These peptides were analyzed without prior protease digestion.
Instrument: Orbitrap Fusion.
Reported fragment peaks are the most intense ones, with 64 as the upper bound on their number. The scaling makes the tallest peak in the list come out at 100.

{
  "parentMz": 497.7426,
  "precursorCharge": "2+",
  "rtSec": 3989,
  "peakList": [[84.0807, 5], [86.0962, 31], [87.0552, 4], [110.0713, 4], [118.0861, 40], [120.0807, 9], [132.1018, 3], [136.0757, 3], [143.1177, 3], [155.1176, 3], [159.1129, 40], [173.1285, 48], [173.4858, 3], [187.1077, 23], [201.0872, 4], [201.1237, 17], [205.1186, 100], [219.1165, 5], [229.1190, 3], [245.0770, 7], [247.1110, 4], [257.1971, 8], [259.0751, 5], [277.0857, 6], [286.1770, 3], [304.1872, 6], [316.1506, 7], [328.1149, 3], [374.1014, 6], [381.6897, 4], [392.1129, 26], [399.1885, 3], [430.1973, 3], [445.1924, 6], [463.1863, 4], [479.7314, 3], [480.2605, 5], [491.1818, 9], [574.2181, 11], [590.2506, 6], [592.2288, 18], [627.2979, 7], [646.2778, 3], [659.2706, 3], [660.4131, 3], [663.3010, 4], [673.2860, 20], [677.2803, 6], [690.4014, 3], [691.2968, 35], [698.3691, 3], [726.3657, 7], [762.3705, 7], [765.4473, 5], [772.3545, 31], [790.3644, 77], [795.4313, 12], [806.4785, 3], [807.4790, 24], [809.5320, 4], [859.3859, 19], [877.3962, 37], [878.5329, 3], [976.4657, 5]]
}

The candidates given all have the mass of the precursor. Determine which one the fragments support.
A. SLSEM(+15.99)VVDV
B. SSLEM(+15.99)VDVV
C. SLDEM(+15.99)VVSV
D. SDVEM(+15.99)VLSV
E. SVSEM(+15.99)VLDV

SLDEM(+15.99)VVSV, listed as C. b and y ions with a match: 5 for A, 3 for B, 10 for C, 5 for D and 4 for E.

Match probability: 99%
Labelled peaks:
ion	m/z
immonium L/I	86.0962
y1	118.0861
a2	173.1285
y2-H2O	187.1077
b2	201.1237
y2	205.1186
int(M(+15.99)V-CO)	219.1165
int(LD)	229.1190
int(DE)	245.0770
int(M(+15.99)V)	247.1110
int(EM(+15.99)-H2O)	259.0751
int(EM(+15.99))	277.0857
y3-H2O	286.1770
y3	304.1872
b3	316.1506
int(DEM(+15.99)-H2O)	374.1014
int(DEM(+15.99))	392.1129
b4	445.1924
int(DEM(+15.99)V)	491.1818
b5-H2O	574.2181
b5	592.2288
b6-CH4SO	627.2979
a6	663.3010
b6-H2O	673.2860
b6	691.2968
b7-CH4SO	726.3657
a7	762.3705
b7-H2O	772.3545
b7	790.3644
b8-H2O	859.3859
b8	877.3962